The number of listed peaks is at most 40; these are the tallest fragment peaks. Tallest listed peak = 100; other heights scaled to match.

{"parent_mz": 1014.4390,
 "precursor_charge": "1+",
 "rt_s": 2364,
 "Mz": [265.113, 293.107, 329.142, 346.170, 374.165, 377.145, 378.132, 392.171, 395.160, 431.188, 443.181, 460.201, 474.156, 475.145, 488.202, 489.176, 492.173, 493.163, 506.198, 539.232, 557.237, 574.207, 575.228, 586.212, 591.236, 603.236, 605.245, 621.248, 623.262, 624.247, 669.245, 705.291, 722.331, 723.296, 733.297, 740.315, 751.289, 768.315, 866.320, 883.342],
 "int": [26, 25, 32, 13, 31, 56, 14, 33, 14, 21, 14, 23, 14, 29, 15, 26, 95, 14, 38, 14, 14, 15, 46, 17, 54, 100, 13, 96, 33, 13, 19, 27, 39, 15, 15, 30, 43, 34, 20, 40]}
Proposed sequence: EYVNDFDL
Confidence: 98%
Modified residues: none
Chemical formula: C46H63N9O17
Calculated monoisotopic mass: 1013.4342 Da
Explained intensity: 53%
Bond coverage: 5 of 7
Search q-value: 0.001
Neutral mass: 1013.432 Da
Order not fixed by the main ion series: E1-Y2, N4-D5
Fragment annotation: {"a2": 265.113, "int(VND)": 329.142, "int(NDF)": 377.145, "int(DFD)": 378.132, "int(NDFD)": 492.173, "b5-H2O": 603.236, "b5": 621.248, "y5": 623.262, "y6": 722.331, "a6": 740.315, "b6-NH3": 751.289, "b6": 768.315, "b7-NH3": 866.320, "b7": 883.342}

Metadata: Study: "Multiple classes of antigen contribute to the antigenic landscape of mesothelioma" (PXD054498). Sample organism: Homo sapiens. The sample: material: pleural effusion cells; clinical group: epithelioid malignant pleural mesothelioma; extract: HLA class I peptides (W6/32 immunoprecipitation). Digestion: none; peptides measured without protease treatment. Spectra were acquired on Bruker Daltonics timsTOF series.